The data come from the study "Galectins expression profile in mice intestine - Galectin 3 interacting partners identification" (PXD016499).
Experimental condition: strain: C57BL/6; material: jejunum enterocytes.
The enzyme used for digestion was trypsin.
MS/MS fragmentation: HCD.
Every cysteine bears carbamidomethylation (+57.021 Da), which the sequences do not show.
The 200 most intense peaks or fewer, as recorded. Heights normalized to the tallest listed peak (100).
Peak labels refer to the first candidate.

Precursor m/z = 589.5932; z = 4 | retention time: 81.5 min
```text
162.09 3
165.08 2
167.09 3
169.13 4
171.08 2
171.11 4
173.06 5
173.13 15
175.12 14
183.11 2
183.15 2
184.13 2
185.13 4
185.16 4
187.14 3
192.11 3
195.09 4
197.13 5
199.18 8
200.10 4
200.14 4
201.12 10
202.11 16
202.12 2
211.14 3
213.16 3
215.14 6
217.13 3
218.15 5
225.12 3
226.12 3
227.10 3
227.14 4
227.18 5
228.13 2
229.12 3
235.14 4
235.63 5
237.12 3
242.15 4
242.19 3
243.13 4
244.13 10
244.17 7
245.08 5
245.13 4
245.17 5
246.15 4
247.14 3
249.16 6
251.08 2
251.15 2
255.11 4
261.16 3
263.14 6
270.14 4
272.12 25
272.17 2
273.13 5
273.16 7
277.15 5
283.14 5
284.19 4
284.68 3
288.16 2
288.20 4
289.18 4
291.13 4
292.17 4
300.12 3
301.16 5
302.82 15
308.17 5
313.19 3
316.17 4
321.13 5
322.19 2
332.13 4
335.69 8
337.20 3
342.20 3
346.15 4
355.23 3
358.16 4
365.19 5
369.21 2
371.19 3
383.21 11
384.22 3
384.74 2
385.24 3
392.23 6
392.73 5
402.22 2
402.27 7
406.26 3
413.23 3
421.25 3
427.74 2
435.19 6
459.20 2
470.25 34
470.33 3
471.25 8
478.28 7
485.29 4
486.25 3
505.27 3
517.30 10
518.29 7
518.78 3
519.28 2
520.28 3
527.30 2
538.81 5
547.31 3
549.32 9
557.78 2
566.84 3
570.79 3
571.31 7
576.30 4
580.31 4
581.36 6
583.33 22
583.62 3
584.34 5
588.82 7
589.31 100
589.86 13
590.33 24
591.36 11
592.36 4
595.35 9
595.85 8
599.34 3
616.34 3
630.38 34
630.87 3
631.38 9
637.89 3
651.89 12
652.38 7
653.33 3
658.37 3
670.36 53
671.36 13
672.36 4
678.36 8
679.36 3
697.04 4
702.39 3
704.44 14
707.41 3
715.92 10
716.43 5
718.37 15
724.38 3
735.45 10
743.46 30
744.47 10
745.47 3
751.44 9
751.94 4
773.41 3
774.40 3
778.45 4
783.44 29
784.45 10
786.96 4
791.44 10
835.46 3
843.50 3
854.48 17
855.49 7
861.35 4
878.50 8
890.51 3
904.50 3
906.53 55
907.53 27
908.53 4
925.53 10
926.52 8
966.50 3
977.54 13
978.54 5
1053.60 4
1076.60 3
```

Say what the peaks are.
670.36	y6+
470.25	y4+
783.44	y7+
583.33	y5+
854.48	y8+
175.12	y1+
704.44	b7+
671.36	y6+ 13C
651.89	b12++
383.21	y3+
591.36	b6+
925.53	y9+
784.45	y7+ 13C
715.92	b13++
751.44	b14++
595.35	b11++
471.25	y4+ 13C
595.85	b11++ 13C
878.50	b17-NH3++
335.69	y6++
855.49	y8+ 13C
478.28	b5+
518.29	y10-H2O++
392.23	y7++
538.81	b10++
235.63	y4++
584.34	y5+ 13C
308.17	internal IGH
365.19	b4+
392.73	y7++ 13C
592.36	b6+ 13C
358.16	internal DEL
672.36	y6+ 13C2
786.96	b15++
171.11	b2+
778.45	b15-NH3++
246.15	y2+
751.94	b14++ 13C
200.14	a3+
270.14	internal SLS-H2O
292.17	y5++
384.22	internal LQAA
1076.60	b10+
337.20	a4+
707.41	b13-NH3++
518.78	y10-NH3++
653.33	y6-NH3+
313.19	internal LQA
421.25	internal IGHL
192.11	y3++
843.50	b16++
427.74	y8++
519.28	y10-NH3++ 13C
288.16	internal SLS
228.13	b3+

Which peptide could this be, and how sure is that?
GIGHLLLKDELLQAALSLSHAR
Posterior probability: 99%
Likely also present: DGVYILDLAAK/2 at m/z 589.33, with b2+ 173.06, y2+ 218.15, b3+ 272.12, y3+ 289.18, y4+ 402.27, b4+ 435.19, y5+ 517.30, y6+ 630.38, y7+ 743.46, y8+ 906.53